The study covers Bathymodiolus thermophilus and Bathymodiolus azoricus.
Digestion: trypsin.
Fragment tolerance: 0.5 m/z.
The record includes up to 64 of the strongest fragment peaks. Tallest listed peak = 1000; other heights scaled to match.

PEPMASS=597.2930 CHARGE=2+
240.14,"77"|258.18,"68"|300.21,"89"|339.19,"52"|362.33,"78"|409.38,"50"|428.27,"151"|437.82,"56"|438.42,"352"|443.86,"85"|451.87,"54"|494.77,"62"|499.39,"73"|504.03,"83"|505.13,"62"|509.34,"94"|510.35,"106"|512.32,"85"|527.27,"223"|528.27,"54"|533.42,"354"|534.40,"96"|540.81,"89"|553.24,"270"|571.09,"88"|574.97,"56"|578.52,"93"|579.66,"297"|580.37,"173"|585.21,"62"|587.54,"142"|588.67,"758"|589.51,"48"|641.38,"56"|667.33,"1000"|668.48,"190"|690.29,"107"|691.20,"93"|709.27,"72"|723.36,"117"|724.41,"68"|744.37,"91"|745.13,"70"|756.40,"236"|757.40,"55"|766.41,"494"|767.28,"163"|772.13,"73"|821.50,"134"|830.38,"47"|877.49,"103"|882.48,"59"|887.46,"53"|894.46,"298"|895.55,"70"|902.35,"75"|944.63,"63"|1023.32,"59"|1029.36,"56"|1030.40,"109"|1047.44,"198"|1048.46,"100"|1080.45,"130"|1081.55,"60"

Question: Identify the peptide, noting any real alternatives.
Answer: LGEQVNDYQK [almost certain, 99%]

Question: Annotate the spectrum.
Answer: y5 (667.33); precursor-H2O²⁺ (588.67); y6 (766.41); y3 (438.42); y7 (894.46); y4 (553.24); b7 (756.40); b5 (527.27); b9 (1047.44); y5+i (668.48); y6+i (767.28); b4 (428.27); y9 (1080.45); b9-NH3 (1030.40); b5-NH3 (510.35); b9+i (1048.46); b5-H2O (509.34); b3 (300.21); y9²⁺ (540.81); y8²⁺ (512.32); b8-NH3 (902.35); a5 (499.39); y7+i (895.55); y2-NH3 (258.18); y9+i (1081.55); b6 (641.38); b7+i (757.40); b5+i (528.27)

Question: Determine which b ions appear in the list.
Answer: b3, b4, b5, b6, b7 and b9.